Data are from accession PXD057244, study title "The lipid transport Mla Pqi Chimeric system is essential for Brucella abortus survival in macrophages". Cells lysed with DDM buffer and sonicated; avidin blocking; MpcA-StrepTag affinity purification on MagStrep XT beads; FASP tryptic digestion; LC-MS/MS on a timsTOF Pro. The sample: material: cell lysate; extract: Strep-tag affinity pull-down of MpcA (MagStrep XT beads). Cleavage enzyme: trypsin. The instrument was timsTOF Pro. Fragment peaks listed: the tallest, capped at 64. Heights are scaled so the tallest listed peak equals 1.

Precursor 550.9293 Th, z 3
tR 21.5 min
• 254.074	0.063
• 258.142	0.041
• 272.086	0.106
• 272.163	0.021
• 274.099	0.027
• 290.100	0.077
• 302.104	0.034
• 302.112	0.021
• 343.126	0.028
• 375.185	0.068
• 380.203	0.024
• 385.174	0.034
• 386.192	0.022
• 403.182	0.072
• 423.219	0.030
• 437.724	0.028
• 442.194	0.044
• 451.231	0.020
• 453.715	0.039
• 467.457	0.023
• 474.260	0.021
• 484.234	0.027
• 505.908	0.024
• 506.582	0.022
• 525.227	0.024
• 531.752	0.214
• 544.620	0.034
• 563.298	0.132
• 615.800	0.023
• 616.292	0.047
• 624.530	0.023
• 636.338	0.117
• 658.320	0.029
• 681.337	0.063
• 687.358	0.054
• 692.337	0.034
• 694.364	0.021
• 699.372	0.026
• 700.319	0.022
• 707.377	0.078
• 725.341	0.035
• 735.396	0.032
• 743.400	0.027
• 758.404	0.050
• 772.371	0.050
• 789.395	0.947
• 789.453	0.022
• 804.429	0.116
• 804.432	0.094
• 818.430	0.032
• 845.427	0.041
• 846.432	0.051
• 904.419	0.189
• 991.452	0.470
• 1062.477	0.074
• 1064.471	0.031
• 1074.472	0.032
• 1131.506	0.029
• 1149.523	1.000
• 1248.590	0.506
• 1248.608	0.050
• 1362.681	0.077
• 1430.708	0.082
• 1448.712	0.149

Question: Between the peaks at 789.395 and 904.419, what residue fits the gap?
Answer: Spacing 115.024 -> aspartate (D), residue mass 115.027.

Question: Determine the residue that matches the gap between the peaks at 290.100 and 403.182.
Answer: Gap of 113.082 observed, consistent with residue mass 113.084 for leucine or isoleucine (L/I).

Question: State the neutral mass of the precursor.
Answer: 1649.766 Da; that is (m/z − 1.00728) times 3.

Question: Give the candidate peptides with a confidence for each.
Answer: DSSLVSASDPEEMKR
Conf.: firm

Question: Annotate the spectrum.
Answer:
| m/z | ion |
|---|---|
| 1149.523 | y10 |
| 789.395 | y6 |
| 1248.590 | y11 |
| 991.452 | y8 |
| 531.752 | y9^2+ |
| 904.419 | y7 |
| 1448.712 | y13 |
| 563.298 | y4 |
| 272.086 | b3-18 |
| 1430.708 | y13-18 |
| 290.100 | b3 |
| 403.182 | b4 |
| 375.185 | a4 |
| 681.337 | y12^2+ |
| 772.371 | y6-17 |
| 616.292 | y11-17^2+ |
| 385.174 | b4-18 |
| 692.337 | y5 |
| 1131.506 | y10-18 |
| 615.800 | y11-18^2+ |
| 386.192 | y6-18^2+ |
Probable co-eluting peptide: YAGRPAAASPATGLMSK (3+, m/z 550.29): y6 636.338, b7 687.358, y7 707.377, y8 804.429, b9 845.427